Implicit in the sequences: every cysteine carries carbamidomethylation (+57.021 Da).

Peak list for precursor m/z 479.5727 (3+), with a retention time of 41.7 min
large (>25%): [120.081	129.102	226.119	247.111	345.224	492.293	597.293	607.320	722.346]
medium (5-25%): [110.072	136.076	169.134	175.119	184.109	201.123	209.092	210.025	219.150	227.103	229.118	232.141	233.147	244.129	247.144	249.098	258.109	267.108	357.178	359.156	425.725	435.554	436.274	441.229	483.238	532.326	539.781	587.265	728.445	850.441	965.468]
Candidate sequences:
* DKDLDKDDFLGR: 99%
Modifications: none; Calculated mass: 1435.6943 Da; Backbone bonds with an ion: 11 of 11; Protein: Extended synaptotagmin-1 (ESYT1, Q9BSJ8); Organism: Homo sapiens; Precursor neutral mass: 1435.696 Da; Residues whose order the peaks leave open: none
Peak assignments: 120.081 imm(F); 175.119 y1; 201.123 int. DL-CO; 226.119 b2-H2O; 227.103 b2-NH3; 229.118 int. DL; 232.141 y2; 244.129 b2; 345.224 y3; 359.156 b3; 425.725 y7 2+; 441.229 y11 3+; 483.238 y8 2+; 492.293 y4; 539.781 y9 2+; 587.265 b5; 597.293 y10 2+; 607.320 y5; 722.346 y6; 850.441 y7; 965.468 y8

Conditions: organism=Homo sapiens. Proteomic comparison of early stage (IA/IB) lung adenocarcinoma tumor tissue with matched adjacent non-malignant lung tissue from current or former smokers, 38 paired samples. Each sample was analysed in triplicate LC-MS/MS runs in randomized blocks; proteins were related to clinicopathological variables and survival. Conditions of this sample: material: lung tissue; clinical group: lung adenocarcinoma tumor; method: nanoLC-MS/MS, Q Exactive Plus, data-dependent, label-free. Precursors were fragmented using HCD.